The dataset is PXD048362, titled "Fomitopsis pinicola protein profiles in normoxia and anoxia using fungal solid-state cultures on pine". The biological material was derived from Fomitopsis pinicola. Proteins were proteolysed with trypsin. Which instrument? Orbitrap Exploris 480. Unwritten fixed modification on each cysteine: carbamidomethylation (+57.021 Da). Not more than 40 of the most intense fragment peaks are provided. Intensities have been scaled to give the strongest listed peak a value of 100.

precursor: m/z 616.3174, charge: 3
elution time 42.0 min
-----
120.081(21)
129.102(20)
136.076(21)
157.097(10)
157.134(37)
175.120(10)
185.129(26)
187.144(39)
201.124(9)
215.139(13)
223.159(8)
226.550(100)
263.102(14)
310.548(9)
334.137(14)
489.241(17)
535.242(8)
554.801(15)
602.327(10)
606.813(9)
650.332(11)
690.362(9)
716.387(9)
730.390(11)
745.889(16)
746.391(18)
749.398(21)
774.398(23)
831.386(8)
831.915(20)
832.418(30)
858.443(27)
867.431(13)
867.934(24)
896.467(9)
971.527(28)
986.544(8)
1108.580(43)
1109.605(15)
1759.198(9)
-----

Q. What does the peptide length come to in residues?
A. Its length is 17 residues.

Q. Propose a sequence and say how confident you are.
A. IADGPDAVHIQQIGQRE
How sure: very strong, 99%

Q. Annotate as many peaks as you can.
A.
489.241  y4
602.327  y5
730.390  y6
858.443  y7
971.527  y8
1108.580  y9
554.801  y9^2
745.889  y13^2
774.398  y14^2
831.915  y15^2
867.431  y16^2
185.129  b2
157.134  a2
746.391  y13^2 13C
832.418  y15^2 13C
867.934  y16^2 13C

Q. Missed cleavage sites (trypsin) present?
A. 1, namely after R16.

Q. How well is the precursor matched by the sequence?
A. theoretical_mz=616.3184; error=-1.6 ppm.

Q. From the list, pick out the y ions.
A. y4, y5, y6, y7, y8, y9, y13, y14, y15 and y16.

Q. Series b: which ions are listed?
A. b2.